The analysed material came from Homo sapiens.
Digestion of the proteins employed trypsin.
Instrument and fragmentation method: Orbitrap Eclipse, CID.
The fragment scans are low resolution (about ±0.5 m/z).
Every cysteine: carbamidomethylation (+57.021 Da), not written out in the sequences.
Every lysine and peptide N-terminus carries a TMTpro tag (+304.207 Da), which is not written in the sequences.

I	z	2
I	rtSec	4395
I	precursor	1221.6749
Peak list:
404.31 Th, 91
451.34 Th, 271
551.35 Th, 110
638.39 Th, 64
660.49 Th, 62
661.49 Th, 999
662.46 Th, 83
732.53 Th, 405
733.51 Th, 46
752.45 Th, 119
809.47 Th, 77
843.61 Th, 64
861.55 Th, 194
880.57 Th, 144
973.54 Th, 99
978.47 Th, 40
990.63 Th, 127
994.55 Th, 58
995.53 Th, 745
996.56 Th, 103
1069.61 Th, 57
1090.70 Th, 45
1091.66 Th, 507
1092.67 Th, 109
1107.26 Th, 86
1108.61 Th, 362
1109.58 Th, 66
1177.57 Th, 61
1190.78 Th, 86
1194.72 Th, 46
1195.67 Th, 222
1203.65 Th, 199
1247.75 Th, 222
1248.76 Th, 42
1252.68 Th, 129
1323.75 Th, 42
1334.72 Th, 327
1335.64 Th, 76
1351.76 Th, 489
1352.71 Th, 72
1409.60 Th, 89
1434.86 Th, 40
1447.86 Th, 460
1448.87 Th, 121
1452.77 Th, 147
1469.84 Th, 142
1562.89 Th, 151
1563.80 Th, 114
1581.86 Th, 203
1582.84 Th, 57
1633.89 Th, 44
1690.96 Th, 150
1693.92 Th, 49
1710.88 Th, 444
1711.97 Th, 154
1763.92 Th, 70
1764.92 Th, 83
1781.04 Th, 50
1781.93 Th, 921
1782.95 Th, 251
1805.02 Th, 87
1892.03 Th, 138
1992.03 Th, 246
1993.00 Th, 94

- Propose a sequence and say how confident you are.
  VFSNGADLSGVTEEAPLK
Confidence: confident, 99%

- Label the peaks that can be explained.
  {"404.31": "b1", "451.34": "y1", "551.35": "b2", "638.39": "b3", "661.49": "y3", "662.46": "y3 isotope", "732.53": "y4", "733.51": "y4 isotope", "752.45": "b4", "809.47": "b5", "843.61": "y5-H2O", "861.55": "y5", "880.57": "b6", "973.54": "y6-NH3", "978.47": "b7-NH3", "990.63": "y6", "995.53": "b7", "996.56": "b7 isotope", "1090.70": "b8-H2O", "1091.66": "y7", "1092.67": "y7 isotope", "1108.61": "b8", "1109.58": "b8 isotope", "1177.57": "b9-H2O", "1190.78": "y8", "1195.67": "b9", "1247.75": "y9", "1248.76": "y9 isotope", "1252.68": "b10", "1323.75": "a11", "1334.72": "y10", "1335.64": "y10 isotope", "1351.76": "b11", "1352.71": "b11 isotope", "1434.86": "b12-H2O", "1447.86": "y11", "1448.87": "y11 isotope", "1452.77": "b12", "1562.89": "y12", "1581.86": "b13", "1582.84": "b13 isotope", "1633.89": "y13", "1690.96": "y14", "1693.92": "b14-NH3", "1710.88": "b14", "1711.97": "b14 isotope", "1763.92": "b15-H2O", "1764.92": "b15-NH3", "1781.93": "b15", "1782.95": "b15 isotope", "1805.02": "y15", "1892.03": "y16", "1992.03": "b17", "1993.00": "b17 isotope"}

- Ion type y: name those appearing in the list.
  y1, y3, y4, y5, y6, y7, y8, y9, y10, y11, y12, y13, y14, y15 and y16.

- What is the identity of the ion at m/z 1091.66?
  The peak at m/z 1091.66 is y7: the last 7 residues (TEEAPLK), charge 1+.

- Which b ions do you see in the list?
  b1, b2, b3, b4, b5, b6, b7, b8, b9, b10, b11, b12, b13, b14, b15 and b17.